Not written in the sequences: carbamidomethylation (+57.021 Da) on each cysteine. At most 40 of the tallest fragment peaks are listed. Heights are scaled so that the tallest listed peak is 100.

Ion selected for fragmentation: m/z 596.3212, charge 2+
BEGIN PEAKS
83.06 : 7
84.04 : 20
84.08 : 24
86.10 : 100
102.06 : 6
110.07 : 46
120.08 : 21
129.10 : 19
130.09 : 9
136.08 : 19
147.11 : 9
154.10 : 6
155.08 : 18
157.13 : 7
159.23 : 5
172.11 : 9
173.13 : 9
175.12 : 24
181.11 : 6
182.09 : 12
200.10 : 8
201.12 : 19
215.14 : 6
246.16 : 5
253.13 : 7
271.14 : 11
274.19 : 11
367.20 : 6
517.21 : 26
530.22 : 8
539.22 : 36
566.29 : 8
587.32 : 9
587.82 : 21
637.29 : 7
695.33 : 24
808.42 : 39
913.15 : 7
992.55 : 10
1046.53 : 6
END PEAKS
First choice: QAALIEYEVR
How sure: 99%
Protein's organism: Helicobacter pylori | Neutral mass: 1190.628 Da | Residues the ladder does not order: Q1-A2, Y7-E8
Fragment ions:
BEGIN PEAKS
83.06 : 7 <?>
84.04 : 20 <imm(E-H2O)>
84.08 : 24 <?>
86.10 : 100 <imm(L/I)>
102.06 : 6 <imm(E)>
110.07 : 46 <?>
120.08 : 21 <?>
129.10 : 19 <?>
130.09 : 9 <?>
136.08 : 19 <imm(Y)>
147.11 : 9 <?>
154.10 : 6 <?>
155.08 : 18 <?>
157.13 : 7 <?>
159.23 : 5 <?>
172.11 : 9 <a2>
173.13 : 9 <?>
175.12 : 24 <y1>
181.11 : 6 <?>
182.09 : 12 <b2-H2O>
200.10 : 8 <b2>
201.12 : 19 <?>
215.14 : 6 <?>
246.16 : 5 <?>
253.13 : 7 <b3-H2O>
271.14 : 11 <b3>
274.19 : 11 <y2>
367.20 : 6 <b4-NH3>
517.21 : 26 <?>
530.22 : 8 <?>
539.22 : 36 <?>
566.29 : 8 <y4>
587.32 : 9 <parent-H2O^2>
587.82 : 21 <parent-NH3^2>
637.29 : 7 <?>
695.33 : 24 <y5>
808.42 : 39 <y6>
913.15 : 7 <?>
992.55 : 10 <y8>
1046.53 : 6 <y9-NH3>
END PEAKS

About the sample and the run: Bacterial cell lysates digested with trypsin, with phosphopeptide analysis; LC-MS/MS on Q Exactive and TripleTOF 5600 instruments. Recorded for this sample: organism: Helicobacter pylori. The proteins were cleaved with trypsin.